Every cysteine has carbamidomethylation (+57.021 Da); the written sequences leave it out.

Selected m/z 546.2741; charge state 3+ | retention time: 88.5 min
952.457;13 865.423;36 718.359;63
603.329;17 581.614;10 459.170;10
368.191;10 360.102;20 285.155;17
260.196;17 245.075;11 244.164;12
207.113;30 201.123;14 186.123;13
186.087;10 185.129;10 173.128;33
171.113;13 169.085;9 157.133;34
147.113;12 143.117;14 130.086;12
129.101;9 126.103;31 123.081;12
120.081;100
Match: VANVTEASFDDEVLK
P(correct): 0.99
Molecular formula: C71H113N17O27
Precursor mass error: +0.8 ppm
Bonds covered: 8 of 14
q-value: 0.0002
From protein: Thioredoxin x (TRXx, Q84XR9)
Organism: Chlamydomonas reinhardtii
Neutral mass: 1635.800 Da
Residues the ladder does not order: V1-A2, V4-A7, D11-V13
Labelled peaks:
952.457;13 [y8] 865.423;36 [y7] 718.359;63 [y6]
603.329;17 [y5] 581.614;10 [n/a] 459.170;10 [int(DDEV)]
368.191;10 [n/a] 360.102;20 [int(DDE)] 285.155;17 [b3]
260.196;17 [y2] 245.075;11 [int(DE)] 244.164;12 [n/a]
207.113;30 [n/a] 201.123;14 [int(VT)] 186.123;13 [n/a]
186.087;10 [int(AN)] 185.129;10 [n/a] 173.128;33 [int(VT-CO)]
171.113;13 [b2] 169.085;9 [n/a] 157.133;34 [n/a]
147.113;12 [y1] 143.117;14 [a2] 130.086;12 [y1-NH3]
129.101;9 [y1-H2O] 126.103;31 [n/a] 123.081;12 [n/a]
120.081;100 [immonium F]

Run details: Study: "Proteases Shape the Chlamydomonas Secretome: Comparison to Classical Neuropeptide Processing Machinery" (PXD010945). The sample was prepared from Chlamydomonas reinhardtii. The digestion used trypsin. Acquisition was done on Orbitrap Fusion.